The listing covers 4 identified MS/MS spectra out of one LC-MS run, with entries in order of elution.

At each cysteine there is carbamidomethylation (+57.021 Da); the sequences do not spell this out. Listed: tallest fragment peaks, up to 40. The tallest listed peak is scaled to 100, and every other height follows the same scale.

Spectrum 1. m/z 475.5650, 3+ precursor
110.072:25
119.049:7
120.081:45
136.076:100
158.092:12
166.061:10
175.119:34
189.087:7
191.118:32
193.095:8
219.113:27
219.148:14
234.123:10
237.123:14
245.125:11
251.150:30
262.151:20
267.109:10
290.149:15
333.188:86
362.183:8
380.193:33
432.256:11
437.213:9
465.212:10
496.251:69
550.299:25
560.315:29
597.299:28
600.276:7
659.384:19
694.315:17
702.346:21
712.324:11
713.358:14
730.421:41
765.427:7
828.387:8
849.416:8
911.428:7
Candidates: {"IHELGYN(+0.98)TYASR": "99%"}
Ions assigned: y1 = 175.119; y2 = 262.151; y3 = 333.188; y4 = 496.251; y5 = 597.299; y6 = 712.324; b2 = 251.150; b3 = 380.193; b5 = 550.299; b6 = 713.358; b7 = 828.387; y1-NH3 = 158.092; y2-NH3 = 245.125; y5-H2O++ = 290.149; y6-H2O = 694.315; b3-H2O = 362.183; b8-H2O = 911.428; int. HE = 267.109; int. HELG = 437.213; imm(H) = 110.072; imm(Y) = 136.076

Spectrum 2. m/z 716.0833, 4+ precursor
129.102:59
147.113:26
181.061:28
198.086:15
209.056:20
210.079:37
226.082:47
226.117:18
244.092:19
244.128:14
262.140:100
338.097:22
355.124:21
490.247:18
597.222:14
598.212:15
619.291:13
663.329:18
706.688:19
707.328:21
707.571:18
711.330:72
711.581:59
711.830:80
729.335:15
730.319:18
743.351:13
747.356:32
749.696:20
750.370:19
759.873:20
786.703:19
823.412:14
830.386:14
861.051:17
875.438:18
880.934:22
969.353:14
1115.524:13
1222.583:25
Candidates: {"QNENEEENLDKEQTGNLKQELDDK with an M+1 precursor": "90%"}
Ions assigned: y1 = 147.113; y2 = 262.140; y4 = 490.247; y5 = 619.291; y6 = 747.356; y7 = 875.438; y14++ = 823.412; y15++ = 880.934; y17+++ = 663.329; y21+++ = 830.386; y1-H2O = 129.102; y2-H2O = 244.128; y6-H2O = 729.335; y6-NH3 = 730.319; y13-H2O++ = 750.370; b2-NH3 = 226.082; b3-NH3 = 355.124; b5-H2O = 597.222; b5-NH3 = 598.212; b8-H2O = 969.353; precursor-H2O++++ = 711.330; precursor-NH3++++ = 711.581; int. NE = 244.092; precursor-NH3++++ M+1 = 711.830

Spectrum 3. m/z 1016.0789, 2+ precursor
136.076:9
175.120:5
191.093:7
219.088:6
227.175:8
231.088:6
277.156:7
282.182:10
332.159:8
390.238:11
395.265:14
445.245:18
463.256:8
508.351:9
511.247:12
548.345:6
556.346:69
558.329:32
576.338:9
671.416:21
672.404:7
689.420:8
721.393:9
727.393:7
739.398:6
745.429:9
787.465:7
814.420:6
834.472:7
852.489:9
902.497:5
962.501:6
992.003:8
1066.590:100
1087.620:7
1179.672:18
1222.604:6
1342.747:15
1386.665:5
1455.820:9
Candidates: {"LLYSVLYIPAGAVDPLQAK": "90%"}
Ions assigned: y5 = 556.346; y11 = 1066.590; y12 = 1179.672; y13 = 1342.747; y14 = 1455.820; b2 = 227.175; b3 = 390.238; b5 = 576.338; b6 = 689.420; b7 = 852.489; b5-H2O = 558.329; b6-H2O = 671.416; b7-H2O = 834.472; a5 = 548.345; int. LY = 277.156; int. IPA = 282.182; int. YIPA = 445.245; int. LYSV = 463.256; int. PAGAVD = 511.247; imm(Y) = 136.076

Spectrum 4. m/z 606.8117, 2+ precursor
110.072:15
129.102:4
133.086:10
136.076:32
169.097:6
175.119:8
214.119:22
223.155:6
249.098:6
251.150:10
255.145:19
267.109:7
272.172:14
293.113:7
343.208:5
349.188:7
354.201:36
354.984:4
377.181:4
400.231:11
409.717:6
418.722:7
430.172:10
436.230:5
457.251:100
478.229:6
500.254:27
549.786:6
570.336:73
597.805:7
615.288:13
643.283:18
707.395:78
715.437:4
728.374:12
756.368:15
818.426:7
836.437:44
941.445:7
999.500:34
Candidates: {"GGVYEHLGGAPR": "99%"}
Ions assigned: y1 = 175.119; y2 = 272.172; y3 = 343.208; y4 = 400.231; y5 = 457.251; y6 = 570.336; y7 = 707.395; y7++ = 354.201; y8 = 836.437; y8++ = 418.722; y9 = 999.500; y9++ = 500.254; y10++ = 549.786; b3 = 214.119; b4 = 377.181; b6 = 643.283; b7 = 756.368; b10 = 941.445; y2-NH3 = 255.145; y8-H2O = 818.426; y8-H2O++ = 409.717; a4 = 349.188; a6 = 615.288; a7 = 728.374; precursor-H2O++ = 597.805; int. AP = 169.097; int. HL-CO = 223.155; int. EH-H2O = 249.098; int. HL = 251.150; int. EH = 267.109; int. YE = 293.113; int. YEH = 430.172; imm(H) = 110.072; imm(Y) = 136.076

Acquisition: Origin (species): Homo sapiens. The protein sample was treated with trypsin for digestion. Spectra were acquired by HCD fragmentation.